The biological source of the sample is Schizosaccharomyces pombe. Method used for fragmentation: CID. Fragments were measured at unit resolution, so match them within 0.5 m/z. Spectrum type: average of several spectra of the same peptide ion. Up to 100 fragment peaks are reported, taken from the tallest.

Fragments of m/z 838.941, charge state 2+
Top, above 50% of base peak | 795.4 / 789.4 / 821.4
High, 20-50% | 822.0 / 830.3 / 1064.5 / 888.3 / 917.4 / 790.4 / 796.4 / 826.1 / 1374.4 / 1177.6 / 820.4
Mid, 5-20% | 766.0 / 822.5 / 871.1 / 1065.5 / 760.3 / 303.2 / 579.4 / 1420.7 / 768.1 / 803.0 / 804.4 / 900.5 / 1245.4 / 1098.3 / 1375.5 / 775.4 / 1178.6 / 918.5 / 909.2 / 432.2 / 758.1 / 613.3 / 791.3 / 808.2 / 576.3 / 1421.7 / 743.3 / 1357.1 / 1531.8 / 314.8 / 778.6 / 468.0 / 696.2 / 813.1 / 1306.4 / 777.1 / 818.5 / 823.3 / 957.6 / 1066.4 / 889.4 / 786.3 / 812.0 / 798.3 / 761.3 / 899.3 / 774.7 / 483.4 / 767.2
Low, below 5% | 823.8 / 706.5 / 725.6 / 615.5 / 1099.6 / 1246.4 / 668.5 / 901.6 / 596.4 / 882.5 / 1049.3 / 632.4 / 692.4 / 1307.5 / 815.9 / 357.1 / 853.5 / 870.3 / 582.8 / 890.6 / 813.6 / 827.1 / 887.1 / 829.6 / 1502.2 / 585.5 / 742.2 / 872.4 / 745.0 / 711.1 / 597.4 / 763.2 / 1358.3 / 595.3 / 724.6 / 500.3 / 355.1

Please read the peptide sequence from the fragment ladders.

The precursor has m/z 838.941 and charge 2+, which gives a neutral mass of 1675.867 Da.

y series read C-terminus first; origin at water plus a proton (19.018):
y2 303.2: +284.2 = maybe F + H, or H + M(+15.99), or K/Q + R; order not shown
y3 432.2: +129.0 = E
y4 579.4: +147.2 = F
y5 692.4: +113.0 = L/I
y6 789.4: +97.0 = P
y7 917.4: +128.0 = K/Q
y8 1064.5: +147.1 = F
y9 1177.6: +113.1 = L/I
y11 1420.7: +243.1 = maybe D + K/Q, or E + N, or G + W, or R + S; order not shown
Beyond the last y ion, up to the whole peptide (MH+): 256.2 = possibly K/Q + K/Q

b ions read from the N-terminal end; the starting point is a proton (1.007):
b ion 500.3: +499.3 = a gap (residues unknown)
b ion 613.3: +113.0 = L/I
b ion 760.3: +147.0 = F
b ion 888.3: +128.0 = K/Q
b ion 1245.4: +357.1 = a gap (residues unknown)
From the end of the b ladder to the whole peptide (MH+, less water): 413.5 = a gap (residues unknown)

Reading, N- to C-terminus: [gap 256.2][gap 243.1]LF(K/Q)PLFE[gap 284.2] (unresolved stretches are given as masses). L stands for leucine or isoleucine, which have the same mass.

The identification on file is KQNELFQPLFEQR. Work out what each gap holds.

256.2 = KQ (calculated 256.154)
243.1 = NE (calculated 243.086)
284.2 = QR (calculated 284.160)
The peptide's calculated mass is 1675.868 Da.

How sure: very strong
Ions assigned: y2+ = 303.2 | y3+ = 432.2 | b4+ = 500.3 | y4+ = 579.4 | b5-H2O+ = 595.3 | b5-NH3+ = 596.4 | b5+ = 613.3 | y5+ = 692.4 | b6-H2O+ = 742.2 | b6-NH3+ = 743.3 | b6+ = 760.3 | b6+ M+1 = 761.3 | y12-H2O++ = 766.0 | y6+ = 789.4 | y6+ M+1 = 790.4 | parent-H2O++ = 830.3 | b7-H2O+ = 870.3 | b7+ = 888.3 | b7+ M+1 = 889.4 | y7-NH3+ = 900.5 | y7-NH3+ M+1 = 901.6 | y7+ = 917.4 | y7+ M+1 = 918.5 | y8+ = 1064.5 | y8+ M+1 = 1065.5 | y9+ = 1177.6 | y9+ M+1 = 1178.6 | b10+ = 1245.4 | b10+ M+1 = 1246.4 | y11+ = 1420.7 | y11+ M+1 = 1421.7 | y12-NH3+ = 1531.8